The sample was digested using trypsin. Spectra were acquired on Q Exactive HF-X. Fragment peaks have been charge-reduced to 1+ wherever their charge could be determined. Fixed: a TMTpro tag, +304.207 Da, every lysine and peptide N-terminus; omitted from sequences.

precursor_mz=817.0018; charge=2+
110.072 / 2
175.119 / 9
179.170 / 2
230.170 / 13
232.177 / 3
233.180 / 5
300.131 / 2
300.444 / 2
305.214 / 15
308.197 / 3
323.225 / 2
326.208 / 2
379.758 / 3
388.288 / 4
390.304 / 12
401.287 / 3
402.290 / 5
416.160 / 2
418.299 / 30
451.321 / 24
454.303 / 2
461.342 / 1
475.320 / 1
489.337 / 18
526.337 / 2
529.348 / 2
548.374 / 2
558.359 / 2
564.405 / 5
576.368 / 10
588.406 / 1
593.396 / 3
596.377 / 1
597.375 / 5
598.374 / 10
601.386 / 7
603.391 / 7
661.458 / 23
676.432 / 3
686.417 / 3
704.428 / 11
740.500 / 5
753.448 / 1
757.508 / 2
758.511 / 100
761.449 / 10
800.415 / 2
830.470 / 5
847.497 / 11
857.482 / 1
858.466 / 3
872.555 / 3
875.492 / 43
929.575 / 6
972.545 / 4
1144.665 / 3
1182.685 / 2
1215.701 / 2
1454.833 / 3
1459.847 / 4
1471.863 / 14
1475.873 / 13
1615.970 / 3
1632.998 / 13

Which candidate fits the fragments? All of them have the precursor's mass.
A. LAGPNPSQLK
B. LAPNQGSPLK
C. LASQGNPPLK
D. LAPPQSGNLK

The answer is C. Ion types: b and y; matched: 7 for A, 9 for B, 16 for C and 7 for D.

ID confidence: very strong
Explained peaks: 300.131 -> internal-QGN, 305.214 -> cleaved tag, 308.197 -> internal-PPL, 390.304 -> a1, 418.299 -> b1, 451.321 -> y1, 461.342 -> a2, 489.337 -> b2, 548.374 -> a3, 558.359 -> b3-18, 564.405 -> y2, 576.368 -> b3, 661.458 -> y3, 676.432 -> a4, 686.417 -> b4-18, 704.428 -> b4, 740.500 -> y4-18, 758.511 -> y4, 761.449 -> b5, 847.497 -> a6, 857.482 -> b6-18, 858.466 -> b6-17, 872.555 -> y5, 875.492 -> b6, 929.575 -> y6, 972.545 -> b7, 1144.665 -> y8, 1182.685 -> b9, 1215.701 -> y9, 1632.998 -> p